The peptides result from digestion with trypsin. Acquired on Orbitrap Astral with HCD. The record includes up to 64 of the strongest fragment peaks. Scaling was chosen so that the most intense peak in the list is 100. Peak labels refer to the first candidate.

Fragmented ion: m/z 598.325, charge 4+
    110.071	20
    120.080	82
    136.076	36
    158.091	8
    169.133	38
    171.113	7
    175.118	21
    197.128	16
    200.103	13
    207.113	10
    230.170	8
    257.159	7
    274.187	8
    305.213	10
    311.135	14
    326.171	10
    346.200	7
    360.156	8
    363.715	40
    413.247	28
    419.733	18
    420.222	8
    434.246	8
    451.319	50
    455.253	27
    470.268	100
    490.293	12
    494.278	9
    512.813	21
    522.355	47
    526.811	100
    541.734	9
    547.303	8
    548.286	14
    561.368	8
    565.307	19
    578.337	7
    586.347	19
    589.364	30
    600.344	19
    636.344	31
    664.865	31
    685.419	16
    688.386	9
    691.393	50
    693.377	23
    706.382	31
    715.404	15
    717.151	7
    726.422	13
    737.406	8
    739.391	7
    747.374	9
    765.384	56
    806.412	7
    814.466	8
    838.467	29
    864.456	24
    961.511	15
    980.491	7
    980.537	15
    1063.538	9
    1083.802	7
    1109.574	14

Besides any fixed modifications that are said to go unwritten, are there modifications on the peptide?
Yes, as follows: a TMTpro tag on the N-terminus.

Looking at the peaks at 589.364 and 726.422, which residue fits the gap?
Subtraction gives 137.058, which matches the residue mass of histidine (H) (137.059).

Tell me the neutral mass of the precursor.
2389.271 Da, calculated as (m/z − 1.00728) × 4.

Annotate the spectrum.
175.118 → y1 +R
274.187 → y2 +V
565.307 → y4 +QY
636.344 → y5 +A
765.384 → y6 +E
864.456 → y7 +V
961.511 → y8 +P
490.293 → b2 +[TMTpro]-NA
589.364 → b3 +V
726.422 → b4 +H
363.715 → b4++
413.247 → b5++ +V
470.268 → b6++ +N
526.811 → b7++ +L
600.344 → b8++ +F
664.865 → b9++ +E
158.091 → y1-NH3
257.159 → y2-NH3
420.222 → y3-NH3
548.286 → y4-NH3
747.374 → y6-H2O
706.382 → b10-H2O++
561.368 → a3
169.133 → internal PV-CO
171.113 → internal AV
197.128 → internal PV
200.103 → internal AQ
326.171 → internal PVE
110.071 → Imm-H
120.080 → Imm-F
136.076 → Imm-Y
305.213 → cleaved tag

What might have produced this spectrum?
[TMTpro]-NAVHVNLFETPVEAQYVR
Conf.: 0.99

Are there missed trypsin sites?
Count: 0.